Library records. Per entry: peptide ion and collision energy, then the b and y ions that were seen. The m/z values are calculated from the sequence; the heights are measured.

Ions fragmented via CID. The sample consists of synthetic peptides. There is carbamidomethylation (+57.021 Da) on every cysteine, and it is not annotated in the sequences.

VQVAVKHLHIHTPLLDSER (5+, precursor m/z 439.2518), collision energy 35
175.119 1 y1
196.100 1 y3^2
228.134 1 b2
253.614 4 y4^2
254.826 1 b7^3
292.520 1 b8^3
304.162 2 y2
310.156 4 y5^2
313.205 1 b6^2
327.203 1 b3
338.207 1 b9^3
356.521 1 y9^3
366.698 1 y6^2
375.901 1 b10^3
381.735 1 b7^2
391.194 11 y3
394.216 13 y10^3
398.240 1 b4
455.270 2 b12^3
477.597 1 y12^3
487.621 3 b13^3
506.221 21 y4
525.316 100 b14^3
534.278 1 y9^2
563.010 12 b15^3
563.348 12 b10^2
565.981 1 y14^3
590.820 1 y10^2
601.353 9 b16^3
619.305 3 y5
625.403 1 b6
630.363 1 b17^3
631.878 1 b11^2
659.349 1 y11^2
682.401 1 b12^2
698.392 1 y18^3
730.928 1 b13^2
732.389 1 y6
784.421 1 y13^2
787.470 3 b14^2
848.468 1 y14^2

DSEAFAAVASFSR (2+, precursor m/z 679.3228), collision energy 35
203.066 1 b2
262.151 10 y2
332.109 3 b3
369.201 1 y7^2
403.146 8 b4
409.219 43 y3
478.253 6 y9^2
496.251 100 y4
513.772 1 y10^2
550.214 18 b5
567.289 73 y5
578.293 4 y11^2
621.251 25 b6
666.357 34 y6
692.289 21 b7
737.394 43 y7
791.357 56 b8
808.431 45 y8
862.394 86 b9
949.426 40 b10
955.500 29 y9
1026.537 9 y10
1096.495 5 b11
1155.579 1 y11
1183.527 9 b12
1242.611 1 y12

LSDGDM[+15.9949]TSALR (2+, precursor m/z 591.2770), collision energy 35
175.119 8 y1
201.123 12 b2
274.164 1 y5^2
288.203 28 y2
316.150 9 b3
347.681 7 y6^2
359.240 23 y3
373.172 7 b4
405.195 4 y7^2
433.705 7 y8^2
446.272 45 y4
488.199 28 b5
491.219 100 y9^2
534.735 81 y10^2
547.320 70 y5
635.234 10 b6
694.355 46 y6
736.282 9 b7
809.382 25 y7
823.314 4 b8
866.404 55 y8
894.351 7 b9
981.431 73 y9
1007.435 11 b10
1068.463 19 y10

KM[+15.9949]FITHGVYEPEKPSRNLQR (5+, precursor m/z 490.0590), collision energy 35
152.092 1 y2^2
175.119 6 y1
212.107 1 b3^2
229.473 1 y5^3
258.804 2 b6^3
276.138 2 b2
290.835 3 y7^3
303.178 2 y2
310.834 2 b8^3
333.533 6 y8^3
365.188 5 b9^3
376.548 3 y9^3
387.222 9 y6^2
387.702 9 b6^2
408.202 2 b10^3
408.898 100 y10^3
416.213 7 b7^2
416.262 7 y3
423.206 4 b3
435.749 57 y7^2
440.553 2 b11^3
451.913 12 y11^3
465.747 15 b8^2
483.567 34 b12^3
499.796 22 y8^2
506.267 11 y12^3
526.266 3 b13^3
530.305 5 y4
536.290 6 b4
539.290 14 y13^3
547.279 9 b9^2
558.297 79 y14^3
558.617 79 b14^3
564.318 29 y9^2
587.627 12 b15^3
611.800 43 b10^2
612.844 40 y10^2
637.338 13 b5
637.666 13 y16^3
660.326 2 b11^2
675.361 7 y17^3
677.365 9 y11^2
677.675 9 b17^3
686.406 2 y5
715.370 1 b18^3
724.848 10 b12^2
758.897 18 y12^2
773.395 1 y19^3
773.438 1 y6
774.397 1 b6
808.431 2 y13^2
831.418 1 b7
836.942 7 y14^2
837.421 7 b14^2
870.490 1 y7
880.937 1 b15^2
905.471 1 y15^2
930.487 1 b8
998.585 1 y8
1012.537 1 y17^2
1016.009 1 b17^2
1093.550 1 b9
1159.589 1 y19^2
1222.593 1 b10
1224.681 1 y10
1448.688 1 b12